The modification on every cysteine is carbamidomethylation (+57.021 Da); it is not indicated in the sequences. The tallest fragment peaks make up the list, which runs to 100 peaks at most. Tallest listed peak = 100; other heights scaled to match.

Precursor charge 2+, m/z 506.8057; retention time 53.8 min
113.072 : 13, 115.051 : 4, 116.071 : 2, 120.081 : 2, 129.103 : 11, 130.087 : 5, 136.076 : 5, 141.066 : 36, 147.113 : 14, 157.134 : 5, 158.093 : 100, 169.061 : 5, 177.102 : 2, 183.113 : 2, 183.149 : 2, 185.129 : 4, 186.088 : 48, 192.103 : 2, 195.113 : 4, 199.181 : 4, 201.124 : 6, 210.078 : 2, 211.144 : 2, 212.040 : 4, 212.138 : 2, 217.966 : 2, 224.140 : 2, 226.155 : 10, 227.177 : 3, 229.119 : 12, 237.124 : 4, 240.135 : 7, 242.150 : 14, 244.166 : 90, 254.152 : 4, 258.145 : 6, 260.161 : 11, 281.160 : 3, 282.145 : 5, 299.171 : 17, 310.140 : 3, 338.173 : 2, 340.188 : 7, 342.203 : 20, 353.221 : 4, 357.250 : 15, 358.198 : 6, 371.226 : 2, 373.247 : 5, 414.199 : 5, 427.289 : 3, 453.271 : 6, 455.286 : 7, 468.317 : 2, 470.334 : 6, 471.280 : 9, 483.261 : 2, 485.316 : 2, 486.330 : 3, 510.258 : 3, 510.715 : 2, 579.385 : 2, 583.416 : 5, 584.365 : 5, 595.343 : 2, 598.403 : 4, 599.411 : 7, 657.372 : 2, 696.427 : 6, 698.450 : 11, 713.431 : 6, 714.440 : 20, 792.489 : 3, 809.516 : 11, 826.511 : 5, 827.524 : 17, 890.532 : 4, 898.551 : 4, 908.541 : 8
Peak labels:
m/z 147.11: y1
m/z 260.16: y2
m/z 373.25: y3
m/z 486.33: y4
m/z 599.41: y5
m/z 714.44: y6
m/z 827.52: y7
m/z 186.09: b2
m/z 299.17: b3
m/z 414.20: b4
m/z 129.10: y1-H2O
m/z 130.09: y1-NH3
m/z 242.15: y2-H2O
m/z 468.32: y4-H2O
m/z 696.43: y6-H2O
m/z 809.52: y7-H2O
m/z 169.06: b2-NH3
m/z 281.16: b3-H2O
m/z 282.15: b3-NH3
m/z 510.26: b5-NH3
m/z 158.09: a2
m/z 157.13: internal AL-CO
m/z 185.13: internal AL
m/z 199.18: internal LL-CO
m/z 201.12: internal LD-CO
m/z 227.18: internal LL
m/z 229.12: internal LD
m/z 342.20: internal LDL
m/z 455.29: internal LDLL
Rank 1: NALDLLLP(+15.99)K
Match confidence: 30%
Close rivals: another sequence or form (confidence 70%)

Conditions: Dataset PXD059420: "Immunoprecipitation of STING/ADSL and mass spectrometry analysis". The sample originates from Homo sapiens. Anti-Flag immunoprecipitation with Flag peptide elution, SDS-PAGE with Coomassie staining, in-gel trypsin digestion (GluC for the kinase assay), LC-MS/MS on an Orbitrap Elite. Sample conditions: strain: BT-549; material: cells; genotype: Flag-STING expression; treatment: anti-Flag immunoprecipitation. The protease used was trypsin. Fragmentation: HCD; instrument: LTQ Orbitrap Elite.